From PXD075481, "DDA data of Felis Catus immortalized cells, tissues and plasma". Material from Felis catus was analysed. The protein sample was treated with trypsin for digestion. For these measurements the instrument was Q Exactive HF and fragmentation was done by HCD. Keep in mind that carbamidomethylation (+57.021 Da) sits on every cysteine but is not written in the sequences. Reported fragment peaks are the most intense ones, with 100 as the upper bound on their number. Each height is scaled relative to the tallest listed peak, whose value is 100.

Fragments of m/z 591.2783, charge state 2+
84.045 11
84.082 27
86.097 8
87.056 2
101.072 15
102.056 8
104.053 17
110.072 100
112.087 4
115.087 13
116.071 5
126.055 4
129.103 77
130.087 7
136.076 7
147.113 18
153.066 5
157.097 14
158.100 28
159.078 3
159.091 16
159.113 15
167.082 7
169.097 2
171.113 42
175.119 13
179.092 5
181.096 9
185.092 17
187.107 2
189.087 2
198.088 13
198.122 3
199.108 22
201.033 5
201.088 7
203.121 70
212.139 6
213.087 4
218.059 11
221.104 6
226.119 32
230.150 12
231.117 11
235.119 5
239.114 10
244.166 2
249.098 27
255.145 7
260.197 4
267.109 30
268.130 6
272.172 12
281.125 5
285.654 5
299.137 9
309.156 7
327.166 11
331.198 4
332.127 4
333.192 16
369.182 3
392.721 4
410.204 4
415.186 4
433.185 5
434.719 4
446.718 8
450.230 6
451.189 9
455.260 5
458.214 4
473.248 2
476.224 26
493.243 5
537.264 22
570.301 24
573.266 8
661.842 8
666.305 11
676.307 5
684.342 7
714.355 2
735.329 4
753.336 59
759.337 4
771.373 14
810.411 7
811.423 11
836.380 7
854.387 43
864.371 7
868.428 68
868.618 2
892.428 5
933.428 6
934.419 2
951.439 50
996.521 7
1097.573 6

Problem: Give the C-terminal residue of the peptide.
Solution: Arginine (R).

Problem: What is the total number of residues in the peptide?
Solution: Number of residues: 11.

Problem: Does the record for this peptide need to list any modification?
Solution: None to report.

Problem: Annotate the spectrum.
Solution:
ion	m/z
y1 +R	175.119
y4 +STS	450.230
y5 +S	537.264
y6 +E	666.305
y7 +S	753.336
y8 +T	854.387
y9 +P	951.439
y9(2+)	476.224
b2 +MV	231.117
y7-H2O	735.329
y8-H2O	836.380
y9-H2O	933.428
y9-NH3	934.419
a2	203.121
int PTSE	415.186
imm(E-H2O)	84.045
imm(E)	102.056
imm(M)	104.053
imm(R-NH3)	112.087

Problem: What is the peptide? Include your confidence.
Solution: MVPTSESSTSR
Confidence in the match: almost certain

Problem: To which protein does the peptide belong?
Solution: F-actin monooxygenase (MICAL3, A0ABI7YSB1), residues 1235 to 1245.

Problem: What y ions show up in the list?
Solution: y1, y4, y5, y6, y7, y8 and y9.